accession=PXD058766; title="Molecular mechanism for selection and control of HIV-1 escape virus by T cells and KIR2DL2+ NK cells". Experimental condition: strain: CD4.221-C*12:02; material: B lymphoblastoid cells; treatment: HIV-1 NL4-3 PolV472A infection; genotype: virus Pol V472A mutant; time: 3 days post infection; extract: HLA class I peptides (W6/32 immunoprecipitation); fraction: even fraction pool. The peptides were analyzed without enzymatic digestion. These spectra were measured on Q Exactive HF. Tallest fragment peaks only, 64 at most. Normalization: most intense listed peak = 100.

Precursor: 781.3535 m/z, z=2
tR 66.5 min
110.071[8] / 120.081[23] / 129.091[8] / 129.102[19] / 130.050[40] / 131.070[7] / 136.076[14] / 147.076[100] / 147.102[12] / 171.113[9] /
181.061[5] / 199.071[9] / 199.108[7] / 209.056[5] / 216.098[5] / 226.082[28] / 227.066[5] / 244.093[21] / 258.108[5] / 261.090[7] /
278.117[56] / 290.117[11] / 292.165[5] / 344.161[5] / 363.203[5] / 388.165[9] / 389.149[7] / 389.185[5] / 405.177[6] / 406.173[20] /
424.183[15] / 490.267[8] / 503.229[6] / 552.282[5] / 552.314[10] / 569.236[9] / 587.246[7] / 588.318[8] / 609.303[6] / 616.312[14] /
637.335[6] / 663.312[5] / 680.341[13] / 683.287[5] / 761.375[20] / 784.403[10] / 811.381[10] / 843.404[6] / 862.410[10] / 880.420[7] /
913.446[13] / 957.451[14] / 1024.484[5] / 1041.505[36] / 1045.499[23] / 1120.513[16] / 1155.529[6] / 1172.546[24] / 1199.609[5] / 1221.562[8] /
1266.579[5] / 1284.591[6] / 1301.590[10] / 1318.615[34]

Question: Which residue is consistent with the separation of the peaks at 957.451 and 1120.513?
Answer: A difference of 163.062 is observed; it matches tyrosine (Y), residue mass 163.063.

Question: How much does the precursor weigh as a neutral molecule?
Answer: With 1.00728 as the proton mass, (m/z − 1.00728) × 2 = 1560.692 Da.

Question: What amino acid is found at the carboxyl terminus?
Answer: Q (glutamine).

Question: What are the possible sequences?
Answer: ENPTYKFFEQMQ (confidence 0.99)

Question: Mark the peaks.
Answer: 120.081 = imm(F); 130.050 = y(1)-NH3; 136.076 = imm(Y); 147.076 = y(1); 171.113 = int(PT-CO); 199.108 = int(PT); 216.098 = a(2); 226.082 = b(2)-H2O; 227.066 = b(2)-NH3; 244.093 = b(2); 258.108 = int(EQ); 261.090 = y(2)-NH3; 278.117 = y(2); 292.165 = int(YK); 388.165 = y(3)-H2O; 389.149 = y(3)-NH3; 405.177 = int(FEQ); 406.173 = y(3); 424.183 = b(4)-H2O; 490.267 = int(PTYK); 552.282 = int(KFFE); 587.246 = b(5)-H2O; 637.335 = int(PTYKF); 784.403 = int(PTYKFF); 862.410 = b(7)-H2O; 880.420 = b(7); 957.451 = y(7); 1120.513 = y(8); 1221.562 = y(9); 1266.579 = b(10)-H2O; 1284.591 = b(10); 1301.590 = y(10)-NH3; 1318.615 = y(10)

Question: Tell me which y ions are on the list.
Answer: y1, y2, y3, y7, y8, y9 and y10.

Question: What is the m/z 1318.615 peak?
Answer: Ion: y(10). m/z: 1318.615. Corresponds to the last 10 residues (PTYKFFEQMQ), charge 1+.

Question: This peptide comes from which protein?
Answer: Amyloid-beta precursor protein (APP, P05067, Homo sapiens), residues 758 to 769.